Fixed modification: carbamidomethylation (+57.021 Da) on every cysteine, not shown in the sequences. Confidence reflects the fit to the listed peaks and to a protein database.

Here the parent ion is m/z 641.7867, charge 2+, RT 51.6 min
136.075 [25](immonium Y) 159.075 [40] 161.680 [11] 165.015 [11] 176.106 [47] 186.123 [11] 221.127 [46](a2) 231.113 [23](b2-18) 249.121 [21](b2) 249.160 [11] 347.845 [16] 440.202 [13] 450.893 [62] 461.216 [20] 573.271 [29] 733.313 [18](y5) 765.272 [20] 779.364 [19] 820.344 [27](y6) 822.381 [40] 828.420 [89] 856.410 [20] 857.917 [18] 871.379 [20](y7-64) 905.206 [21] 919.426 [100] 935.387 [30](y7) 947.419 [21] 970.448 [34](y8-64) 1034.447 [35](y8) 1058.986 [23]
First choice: FTVDSFEYM[+15.9949]K (confidence 90%)
Mods: oxidation on M9; Calculated mass: 1281.5587 Da; Precursor mass error: +0.1 ppm; Bond coverage: 4 of 9; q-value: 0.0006; From protein: Poly [ADP-ribose] polymerase (GSPATT00033484001, A0BYL4); Location: 835-844; Precursor neutral mass: 1281.559 Da

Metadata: organism=Paramecium tetraurelia. The peptides come from proteins digested with trypsin. The experiment used timsTOF Pro 2 as its mass spectrometer.